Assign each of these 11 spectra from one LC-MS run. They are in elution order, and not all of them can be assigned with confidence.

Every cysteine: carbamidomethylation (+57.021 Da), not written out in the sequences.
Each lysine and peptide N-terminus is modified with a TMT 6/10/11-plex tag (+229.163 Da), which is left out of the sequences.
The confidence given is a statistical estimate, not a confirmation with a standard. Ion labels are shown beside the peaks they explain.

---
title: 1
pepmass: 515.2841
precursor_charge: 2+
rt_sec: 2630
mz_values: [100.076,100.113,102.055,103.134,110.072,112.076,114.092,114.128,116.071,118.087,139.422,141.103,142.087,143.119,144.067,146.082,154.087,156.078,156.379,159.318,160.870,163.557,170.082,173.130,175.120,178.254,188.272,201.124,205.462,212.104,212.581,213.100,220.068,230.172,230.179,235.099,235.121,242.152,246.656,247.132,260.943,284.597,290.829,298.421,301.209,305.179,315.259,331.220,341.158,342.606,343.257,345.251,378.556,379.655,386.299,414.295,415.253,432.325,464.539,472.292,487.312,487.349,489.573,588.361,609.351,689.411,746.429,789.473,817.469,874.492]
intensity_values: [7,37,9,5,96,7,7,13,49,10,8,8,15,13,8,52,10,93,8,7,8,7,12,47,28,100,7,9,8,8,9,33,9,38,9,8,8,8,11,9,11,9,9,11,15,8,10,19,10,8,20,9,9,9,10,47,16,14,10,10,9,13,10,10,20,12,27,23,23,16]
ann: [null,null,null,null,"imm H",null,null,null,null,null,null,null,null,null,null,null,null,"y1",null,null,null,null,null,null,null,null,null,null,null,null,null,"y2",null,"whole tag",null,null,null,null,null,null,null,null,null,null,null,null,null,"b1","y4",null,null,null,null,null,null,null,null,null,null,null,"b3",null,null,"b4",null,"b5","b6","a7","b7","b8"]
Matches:
1. TVGTTGAGH, 0.99
PTMs: only the fixed ones
Elemental formula: C40[13C]4H73N12[15N]O15
Intensity explained: 32%
Protein match: Carboxyl-terminal protease (Dhaf_4427, B8FVN0)
Taxon: Desulfitobacterium hafniense
Order not fixed by the main ion series: V2-G3

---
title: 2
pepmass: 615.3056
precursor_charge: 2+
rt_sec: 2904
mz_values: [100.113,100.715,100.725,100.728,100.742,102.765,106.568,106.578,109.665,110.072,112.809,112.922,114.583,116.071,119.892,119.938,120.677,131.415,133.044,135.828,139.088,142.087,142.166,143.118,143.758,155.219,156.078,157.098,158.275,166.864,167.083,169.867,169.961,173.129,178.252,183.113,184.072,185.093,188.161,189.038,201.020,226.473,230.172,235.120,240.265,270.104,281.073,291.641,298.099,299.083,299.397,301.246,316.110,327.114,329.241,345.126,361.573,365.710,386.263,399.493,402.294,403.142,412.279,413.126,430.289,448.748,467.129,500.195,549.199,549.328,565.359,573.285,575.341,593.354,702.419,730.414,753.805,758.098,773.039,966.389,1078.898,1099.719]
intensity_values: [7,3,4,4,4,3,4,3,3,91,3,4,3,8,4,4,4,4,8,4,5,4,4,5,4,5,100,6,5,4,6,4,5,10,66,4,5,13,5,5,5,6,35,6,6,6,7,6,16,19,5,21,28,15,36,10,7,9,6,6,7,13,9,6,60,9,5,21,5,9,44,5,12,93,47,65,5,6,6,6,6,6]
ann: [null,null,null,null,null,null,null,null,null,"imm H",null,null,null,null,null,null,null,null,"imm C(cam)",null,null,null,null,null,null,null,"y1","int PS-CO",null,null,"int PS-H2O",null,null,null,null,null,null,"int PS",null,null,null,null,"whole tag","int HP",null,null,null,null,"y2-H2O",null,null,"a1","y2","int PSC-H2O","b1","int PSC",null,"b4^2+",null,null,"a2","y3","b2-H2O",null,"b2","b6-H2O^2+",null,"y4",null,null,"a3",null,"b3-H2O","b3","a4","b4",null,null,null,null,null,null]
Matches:
1. VTYHPSCH, 0.99
PTMs: only the fixed ones
Elemental formula: C51[13C]4H81N14[15N]O15S
Intensity explained: 68%
Protein match: Cysteine-rich domain-containing protein (Dhaf_3259, B8G1M5)
Taxon: Desulfitobacterium hafniense
Order not fixed by the main ion series: none

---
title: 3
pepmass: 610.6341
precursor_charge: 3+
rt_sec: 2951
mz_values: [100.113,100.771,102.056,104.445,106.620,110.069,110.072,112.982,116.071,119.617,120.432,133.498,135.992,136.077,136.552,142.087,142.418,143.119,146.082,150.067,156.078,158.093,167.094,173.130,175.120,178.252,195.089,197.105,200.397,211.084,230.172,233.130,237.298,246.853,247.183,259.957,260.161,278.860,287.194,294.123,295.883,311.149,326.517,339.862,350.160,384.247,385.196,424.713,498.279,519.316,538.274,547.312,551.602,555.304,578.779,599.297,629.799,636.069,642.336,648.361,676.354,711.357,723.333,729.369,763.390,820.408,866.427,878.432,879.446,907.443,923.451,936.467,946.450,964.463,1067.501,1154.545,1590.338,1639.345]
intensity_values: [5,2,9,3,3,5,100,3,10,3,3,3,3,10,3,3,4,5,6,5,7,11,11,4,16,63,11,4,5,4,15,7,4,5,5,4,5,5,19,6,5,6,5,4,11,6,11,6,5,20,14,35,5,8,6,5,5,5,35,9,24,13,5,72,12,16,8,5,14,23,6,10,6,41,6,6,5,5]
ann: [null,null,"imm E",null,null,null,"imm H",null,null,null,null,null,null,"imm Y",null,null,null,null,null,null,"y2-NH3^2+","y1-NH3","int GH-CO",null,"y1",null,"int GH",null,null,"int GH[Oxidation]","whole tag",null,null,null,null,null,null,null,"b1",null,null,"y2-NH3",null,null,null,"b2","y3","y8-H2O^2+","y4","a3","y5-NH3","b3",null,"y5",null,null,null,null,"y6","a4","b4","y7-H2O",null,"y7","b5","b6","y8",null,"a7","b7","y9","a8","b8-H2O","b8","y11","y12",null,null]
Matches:
1. GPYESGSGHSSGLGH[Oxidation]R, 0.75

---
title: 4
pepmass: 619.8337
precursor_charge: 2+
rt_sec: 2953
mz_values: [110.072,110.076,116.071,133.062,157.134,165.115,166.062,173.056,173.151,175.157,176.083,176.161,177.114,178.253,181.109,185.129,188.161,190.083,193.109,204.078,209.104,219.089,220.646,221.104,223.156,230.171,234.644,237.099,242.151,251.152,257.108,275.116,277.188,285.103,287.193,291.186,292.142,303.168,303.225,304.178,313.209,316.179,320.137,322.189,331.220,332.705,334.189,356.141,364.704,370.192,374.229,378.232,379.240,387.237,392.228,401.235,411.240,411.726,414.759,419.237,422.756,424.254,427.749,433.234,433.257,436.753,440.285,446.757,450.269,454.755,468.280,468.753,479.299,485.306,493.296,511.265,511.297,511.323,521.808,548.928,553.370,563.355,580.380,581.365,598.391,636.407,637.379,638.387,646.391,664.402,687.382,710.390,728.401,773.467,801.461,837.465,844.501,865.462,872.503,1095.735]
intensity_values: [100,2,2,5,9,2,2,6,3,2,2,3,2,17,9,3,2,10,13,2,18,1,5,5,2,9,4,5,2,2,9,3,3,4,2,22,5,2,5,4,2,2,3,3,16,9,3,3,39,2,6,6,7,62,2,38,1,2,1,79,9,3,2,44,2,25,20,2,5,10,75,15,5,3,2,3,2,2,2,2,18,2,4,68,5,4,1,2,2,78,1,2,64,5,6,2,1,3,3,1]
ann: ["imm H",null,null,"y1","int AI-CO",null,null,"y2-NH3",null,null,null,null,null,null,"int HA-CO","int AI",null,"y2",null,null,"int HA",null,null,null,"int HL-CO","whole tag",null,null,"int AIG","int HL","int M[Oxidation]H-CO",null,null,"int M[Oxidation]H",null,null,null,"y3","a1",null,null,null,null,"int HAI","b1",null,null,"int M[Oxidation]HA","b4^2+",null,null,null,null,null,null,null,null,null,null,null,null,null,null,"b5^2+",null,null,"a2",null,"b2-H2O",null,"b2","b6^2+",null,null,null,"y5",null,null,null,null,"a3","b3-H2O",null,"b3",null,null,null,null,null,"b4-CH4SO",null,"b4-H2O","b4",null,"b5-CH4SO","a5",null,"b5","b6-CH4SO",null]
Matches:
1. THLM[Oxidation]HAIGN, 0.99
PTMs: oxidation on M4
Elemental formula: C50[13C]4H88N15[15N]O15S
Intensity explained: 61%
Protein match: Chromosomal replication initiator protein DnaA (dnaA, B8FXW6)
Taxon: Desulfitobacterium hafniense
Order not fixed by the main ion series: none

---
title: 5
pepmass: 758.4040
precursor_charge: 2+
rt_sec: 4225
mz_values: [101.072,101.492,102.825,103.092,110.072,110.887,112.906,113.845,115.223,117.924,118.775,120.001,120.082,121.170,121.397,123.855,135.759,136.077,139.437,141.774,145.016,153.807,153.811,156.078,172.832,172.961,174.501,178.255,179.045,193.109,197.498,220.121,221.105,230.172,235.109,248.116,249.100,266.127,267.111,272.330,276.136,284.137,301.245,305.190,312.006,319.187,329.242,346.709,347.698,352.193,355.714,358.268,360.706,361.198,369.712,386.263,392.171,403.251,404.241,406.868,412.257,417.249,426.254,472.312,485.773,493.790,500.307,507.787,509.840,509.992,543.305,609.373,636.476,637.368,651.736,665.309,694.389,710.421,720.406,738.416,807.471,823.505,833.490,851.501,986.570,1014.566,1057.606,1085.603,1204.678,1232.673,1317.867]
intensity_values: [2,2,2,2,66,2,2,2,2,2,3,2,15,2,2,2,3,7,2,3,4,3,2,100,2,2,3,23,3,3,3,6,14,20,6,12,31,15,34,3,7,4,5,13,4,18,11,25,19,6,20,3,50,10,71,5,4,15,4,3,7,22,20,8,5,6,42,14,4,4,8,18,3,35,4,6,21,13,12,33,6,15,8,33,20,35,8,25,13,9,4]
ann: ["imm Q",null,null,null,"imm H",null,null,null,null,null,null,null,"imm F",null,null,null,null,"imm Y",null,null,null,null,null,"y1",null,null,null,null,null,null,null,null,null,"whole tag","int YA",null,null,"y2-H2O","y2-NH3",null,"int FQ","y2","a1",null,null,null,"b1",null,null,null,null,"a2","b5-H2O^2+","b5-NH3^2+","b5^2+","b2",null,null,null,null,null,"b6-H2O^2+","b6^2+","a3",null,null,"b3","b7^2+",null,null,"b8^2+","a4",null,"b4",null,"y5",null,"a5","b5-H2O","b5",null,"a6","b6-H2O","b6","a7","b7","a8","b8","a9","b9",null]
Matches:
1. VGNHTIYAFQH, 0.99
PTMs: only the fixed ones
Elemental formula: C67[13C]4H103N18[15N]O18
Intensity explained: 71%
Protein match: Prokaryotic membrane lipoprotein lipid attachment site profile (Dhaf_0273, B8G0S2)
Taxon: Desulfitobacterium hafniense
Order not fixed by the main ion series: none

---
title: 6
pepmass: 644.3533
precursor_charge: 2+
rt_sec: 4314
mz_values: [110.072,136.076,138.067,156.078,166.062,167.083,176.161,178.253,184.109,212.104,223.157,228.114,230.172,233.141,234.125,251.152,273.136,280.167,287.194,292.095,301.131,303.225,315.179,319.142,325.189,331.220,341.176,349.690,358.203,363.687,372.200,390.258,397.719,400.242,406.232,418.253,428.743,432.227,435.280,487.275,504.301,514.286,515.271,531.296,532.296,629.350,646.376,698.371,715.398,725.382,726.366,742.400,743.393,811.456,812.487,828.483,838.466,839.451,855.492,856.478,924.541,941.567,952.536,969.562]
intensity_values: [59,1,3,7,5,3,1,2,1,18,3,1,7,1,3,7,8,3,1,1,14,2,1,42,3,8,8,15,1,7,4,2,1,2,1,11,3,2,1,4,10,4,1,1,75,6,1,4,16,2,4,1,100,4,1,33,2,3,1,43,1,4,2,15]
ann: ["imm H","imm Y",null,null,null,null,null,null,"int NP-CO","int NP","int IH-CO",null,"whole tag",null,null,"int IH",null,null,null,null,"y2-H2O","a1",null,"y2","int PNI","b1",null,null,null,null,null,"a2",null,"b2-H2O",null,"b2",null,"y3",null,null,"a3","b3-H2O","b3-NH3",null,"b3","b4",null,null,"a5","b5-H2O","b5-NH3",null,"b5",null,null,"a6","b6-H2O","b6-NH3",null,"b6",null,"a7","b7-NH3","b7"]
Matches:
1. TSNPNIIHY, 0.99
PTMs: only the fixed ones
Elemental formula: C55[13C]4H91N14[15N]O17
Intensity explained: 83%
Protein match: HTH OST-type domain-containing protein (Dhaf_2652, B8FW66)
Taxon: Desulfitobacterium hafniense
Order not fixed by the main ion series: H8-Y9

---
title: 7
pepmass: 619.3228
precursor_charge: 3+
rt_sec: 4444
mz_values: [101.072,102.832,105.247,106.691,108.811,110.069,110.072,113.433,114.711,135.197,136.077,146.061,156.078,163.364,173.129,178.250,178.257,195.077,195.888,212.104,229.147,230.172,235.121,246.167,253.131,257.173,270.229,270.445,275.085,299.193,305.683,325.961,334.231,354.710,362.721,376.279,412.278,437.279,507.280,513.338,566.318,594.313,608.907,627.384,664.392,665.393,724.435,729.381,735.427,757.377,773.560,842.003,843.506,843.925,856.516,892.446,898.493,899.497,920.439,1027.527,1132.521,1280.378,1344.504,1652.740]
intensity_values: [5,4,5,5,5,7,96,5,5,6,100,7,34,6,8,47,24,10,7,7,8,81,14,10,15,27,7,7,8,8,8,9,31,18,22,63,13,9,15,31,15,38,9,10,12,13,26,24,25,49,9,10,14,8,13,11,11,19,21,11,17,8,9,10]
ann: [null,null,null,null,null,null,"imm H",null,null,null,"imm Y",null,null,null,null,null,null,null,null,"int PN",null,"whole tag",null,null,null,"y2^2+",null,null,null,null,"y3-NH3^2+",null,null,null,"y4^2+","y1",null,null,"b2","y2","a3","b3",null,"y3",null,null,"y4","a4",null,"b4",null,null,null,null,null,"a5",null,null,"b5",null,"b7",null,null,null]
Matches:
1. SW[Trp->Kynurenin]SYYPDPNHK, 0.90
PTMs: oxidation to kynurenine on W2
Elemental formula: C80[13C]8H124N18[15N]2O24
Intensity explained: 56%
Protein match: ATP-dependent helicase/deoxyribonuclease subunit B (addB, B8FXD8)
Taxon: Desulfitobacterium hafniense
Order not fixed by the main ion series: S1-W2, P6-D7

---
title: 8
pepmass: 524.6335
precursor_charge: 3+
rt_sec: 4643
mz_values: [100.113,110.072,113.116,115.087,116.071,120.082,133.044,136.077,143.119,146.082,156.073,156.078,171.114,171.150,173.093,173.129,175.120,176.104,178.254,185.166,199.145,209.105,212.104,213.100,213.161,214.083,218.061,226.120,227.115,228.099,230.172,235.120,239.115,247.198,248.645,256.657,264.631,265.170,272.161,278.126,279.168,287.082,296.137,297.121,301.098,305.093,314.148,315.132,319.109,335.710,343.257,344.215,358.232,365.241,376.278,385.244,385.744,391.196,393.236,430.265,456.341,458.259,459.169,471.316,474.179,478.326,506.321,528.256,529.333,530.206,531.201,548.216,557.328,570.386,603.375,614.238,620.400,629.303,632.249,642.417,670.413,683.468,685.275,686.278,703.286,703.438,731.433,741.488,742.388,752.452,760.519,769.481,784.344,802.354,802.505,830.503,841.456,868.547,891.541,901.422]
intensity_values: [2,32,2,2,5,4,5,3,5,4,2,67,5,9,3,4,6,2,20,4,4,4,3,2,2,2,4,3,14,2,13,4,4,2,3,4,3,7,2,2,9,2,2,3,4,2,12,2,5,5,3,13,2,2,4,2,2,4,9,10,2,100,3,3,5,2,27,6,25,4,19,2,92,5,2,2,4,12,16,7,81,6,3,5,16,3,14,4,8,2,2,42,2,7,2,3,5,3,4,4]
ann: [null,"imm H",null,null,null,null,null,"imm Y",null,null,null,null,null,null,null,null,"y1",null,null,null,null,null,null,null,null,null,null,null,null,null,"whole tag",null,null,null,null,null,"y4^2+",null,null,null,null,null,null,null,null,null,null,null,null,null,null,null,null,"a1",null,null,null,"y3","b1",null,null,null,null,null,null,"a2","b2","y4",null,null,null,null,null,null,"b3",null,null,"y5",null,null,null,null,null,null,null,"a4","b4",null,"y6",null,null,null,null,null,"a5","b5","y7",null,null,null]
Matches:
1. YLPQVITHSER, 0.90
PTMs: only the fixed ones
Elemental formula: C68[13C]4H115N18[15N]O20
Intensity explained: 17%
Protein match: Nitrate reductase (napA, B8G227)
Taxon: Desulfitobacterium hafniense
Order not fixed by the main ion series: S9-E10

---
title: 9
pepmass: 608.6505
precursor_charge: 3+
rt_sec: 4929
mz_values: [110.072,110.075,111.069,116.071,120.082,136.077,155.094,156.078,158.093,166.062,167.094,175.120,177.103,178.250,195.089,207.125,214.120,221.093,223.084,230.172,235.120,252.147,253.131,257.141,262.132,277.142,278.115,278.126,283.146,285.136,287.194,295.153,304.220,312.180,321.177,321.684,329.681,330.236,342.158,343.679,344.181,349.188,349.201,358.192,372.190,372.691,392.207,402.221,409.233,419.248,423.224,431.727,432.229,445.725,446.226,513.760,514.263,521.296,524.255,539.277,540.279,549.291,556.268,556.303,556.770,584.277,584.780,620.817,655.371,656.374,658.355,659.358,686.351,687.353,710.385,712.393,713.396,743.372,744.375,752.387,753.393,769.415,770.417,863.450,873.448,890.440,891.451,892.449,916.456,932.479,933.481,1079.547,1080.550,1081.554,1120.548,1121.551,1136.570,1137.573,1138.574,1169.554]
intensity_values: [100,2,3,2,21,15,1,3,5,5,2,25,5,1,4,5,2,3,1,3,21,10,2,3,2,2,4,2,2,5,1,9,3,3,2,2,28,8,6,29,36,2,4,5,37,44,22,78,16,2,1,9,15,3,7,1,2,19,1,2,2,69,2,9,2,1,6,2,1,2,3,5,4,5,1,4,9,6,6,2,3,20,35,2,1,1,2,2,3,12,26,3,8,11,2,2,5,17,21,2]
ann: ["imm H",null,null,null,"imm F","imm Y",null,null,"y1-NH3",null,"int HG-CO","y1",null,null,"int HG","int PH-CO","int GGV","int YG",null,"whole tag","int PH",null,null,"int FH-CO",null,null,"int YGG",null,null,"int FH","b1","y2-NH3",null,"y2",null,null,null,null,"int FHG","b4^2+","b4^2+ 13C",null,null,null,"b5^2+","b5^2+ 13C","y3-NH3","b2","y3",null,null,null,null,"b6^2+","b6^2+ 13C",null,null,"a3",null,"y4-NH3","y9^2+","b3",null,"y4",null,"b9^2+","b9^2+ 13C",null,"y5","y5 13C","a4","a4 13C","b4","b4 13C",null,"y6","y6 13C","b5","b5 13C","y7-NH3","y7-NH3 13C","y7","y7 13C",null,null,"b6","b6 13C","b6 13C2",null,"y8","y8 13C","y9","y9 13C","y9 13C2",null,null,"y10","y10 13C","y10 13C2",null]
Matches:
1. GDFHGFYGGVFPHR picked at isotope +2, 0.90
PTMs: only the fixed ones
Elemental formula: C84[13C]4H117N22[15N]O20
Intensity explained: 85%
Protein match: Transcriptional regulator, MarR family (Dhaf_0324, B8G0X2)
Taxon: Desulfitobacterium hafniense
Order not fixed by the main ion series: none

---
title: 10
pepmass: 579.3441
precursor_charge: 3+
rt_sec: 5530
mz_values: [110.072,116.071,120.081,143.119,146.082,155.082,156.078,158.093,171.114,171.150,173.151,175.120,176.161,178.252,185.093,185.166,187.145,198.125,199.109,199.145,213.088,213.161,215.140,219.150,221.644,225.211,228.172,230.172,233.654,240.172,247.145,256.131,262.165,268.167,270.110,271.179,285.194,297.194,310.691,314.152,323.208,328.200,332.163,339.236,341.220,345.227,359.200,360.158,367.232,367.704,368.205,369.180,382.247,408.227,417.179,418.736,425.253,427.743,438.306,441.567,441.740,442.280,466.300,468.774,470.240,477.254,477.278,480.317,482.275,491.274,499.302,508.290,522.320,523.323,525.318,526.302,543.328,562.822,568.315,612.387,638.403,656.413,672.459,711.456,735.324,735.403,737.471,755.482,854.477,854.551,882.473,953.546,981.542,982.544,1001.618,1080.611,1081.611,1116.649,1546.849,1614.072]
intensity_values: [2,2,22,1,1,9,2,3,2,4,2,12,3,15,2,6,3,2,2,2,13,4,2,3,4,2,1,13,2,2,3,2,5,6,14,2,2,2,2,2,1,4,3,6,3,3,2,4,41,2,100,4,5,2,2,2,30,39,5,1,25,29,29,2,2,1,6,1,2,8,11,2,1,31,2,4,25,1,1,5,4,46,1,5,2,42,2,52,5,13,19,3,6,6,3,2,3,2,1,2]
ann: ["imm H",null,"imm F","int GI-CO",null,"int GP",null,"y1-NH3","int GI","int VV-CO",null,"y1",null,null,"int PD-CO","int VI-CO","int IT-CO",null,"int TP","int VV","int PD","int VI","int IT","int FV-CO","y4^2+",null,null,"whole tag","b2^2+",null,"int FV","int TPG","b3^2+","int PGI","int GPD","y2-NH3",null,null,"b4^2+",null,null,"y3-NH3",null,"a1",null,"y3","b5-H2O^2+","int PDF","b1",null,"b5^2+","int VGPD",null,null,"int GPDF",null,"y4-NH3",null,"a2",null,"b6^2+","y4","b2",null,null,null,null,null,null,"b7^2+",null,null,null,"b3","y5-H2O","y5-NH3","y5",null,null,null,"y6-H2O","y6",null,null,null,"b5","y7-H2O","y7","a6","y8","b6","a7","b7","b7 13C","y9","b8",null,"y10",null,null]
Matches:
1. HVGPDFVVITPGIR, 0.99
PTMs: only the fixed ones
Elemental formula: C78[13C]4H131N20[15N]O20
Intensity explained: 83%
Protein match: Orotidine 5'-phosphate decarboxylase (pyrF, B8FT07)
Taxon: Desulfitobacterium hafniense
Order not fixed by the main ion series: G12-I13

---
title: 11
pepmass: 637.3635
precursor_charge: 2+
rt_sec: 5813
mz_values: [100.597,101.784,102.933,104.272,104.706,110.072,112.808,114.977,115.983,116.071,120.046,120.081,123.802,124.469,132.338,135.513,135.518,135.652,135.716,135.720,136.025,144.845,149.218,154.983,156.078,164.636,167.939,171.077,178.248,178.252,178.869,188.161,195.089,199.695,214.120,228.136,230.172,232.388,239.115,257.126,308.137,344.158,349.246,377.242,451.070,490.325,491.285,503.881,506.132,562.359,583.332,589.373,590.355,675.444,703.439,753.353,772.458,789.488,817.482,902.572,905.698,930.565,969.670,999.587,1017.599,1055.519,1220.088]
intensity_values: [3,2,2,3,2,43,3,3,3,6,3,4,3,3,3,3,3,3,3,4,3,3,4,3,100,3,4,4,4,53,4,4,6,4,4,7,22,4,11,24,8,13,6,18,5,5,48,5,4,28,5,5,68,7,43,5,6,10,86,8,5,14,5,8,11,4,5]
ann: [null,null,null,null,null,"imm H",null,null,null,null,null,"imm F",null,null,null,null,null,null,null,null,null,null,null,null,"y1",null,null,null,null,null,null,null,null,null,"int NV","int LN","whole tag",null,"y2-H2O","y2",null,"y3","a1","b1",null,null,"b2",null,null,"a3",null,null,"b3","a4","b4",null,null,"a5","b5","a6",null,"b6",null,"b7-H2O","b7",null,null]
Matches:
1. FNVLNISTH, 0.99
PTMs: only the fixed ones
Elemental formula: C55[13C]4H93N14[15N]O16
Intensity explained: 72%
Protein match: CDP-diacylglycerol--serine O-phosphatidyltransferase (Dhaf_3028, B8FZZ0)
Taxon: Desulfitobacterium hafniense
Order not fixed by the main ion series: none

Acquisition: Origin (species): Desulfitobacterium hafniense DCB-2. Cleavage enzyme: trypsin. Fragmentation by HCD; spectra measured on Orbitrap Fusion Lumos.